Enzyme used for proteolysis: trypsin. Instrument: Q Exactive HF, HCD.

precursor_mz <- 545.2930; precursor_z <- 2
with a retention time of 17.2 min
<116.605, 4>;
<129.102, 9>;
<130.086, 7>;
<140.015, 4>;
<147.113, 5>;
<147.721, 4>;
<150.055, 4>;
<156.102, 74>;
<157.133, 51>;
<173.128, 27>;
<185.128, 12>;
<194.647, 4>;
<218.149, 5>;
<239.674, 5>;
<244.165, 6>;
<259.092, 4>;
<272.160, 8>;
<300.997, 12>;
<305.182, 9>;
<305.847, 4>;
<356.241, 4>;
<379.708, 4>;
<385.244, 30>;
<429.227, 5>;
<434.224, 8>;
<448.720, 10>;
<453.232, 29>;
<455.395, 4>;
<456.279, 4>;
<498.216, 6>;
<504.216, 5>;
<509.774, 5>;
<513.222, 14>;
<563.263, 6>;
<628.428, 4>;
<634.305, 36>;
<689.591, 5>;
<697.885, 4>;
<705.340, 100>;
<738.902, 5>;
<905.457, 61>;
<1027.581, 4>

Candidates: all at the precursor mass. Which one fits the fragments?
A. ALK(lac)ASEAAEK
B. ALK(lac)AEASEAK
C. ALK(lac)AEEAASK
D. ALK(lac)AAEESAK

D, sequence ALK(lac)AAEESAK. Match counts for b and y ions: 10 for A, 11 for B, 10 for C and 13 for D.

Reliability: 90%
Labelled peaks:
129.102 → y1-18
130.086 → y1-17
147.113 → y1
157.133 → a2
185.128 → b2
218.149 → y2
244.165 → K(lac)A-28 internal
259.092 → EE internal
272.160 → K(lac)A internal
305.182 → y3
385.244 → b3
434.224 → y4
453.232 → y8(2+)
456.279 → b4
509.774 → y9(2+)
563.263 → y5
634.305 → y6
705.340 → y7
905.457 → y8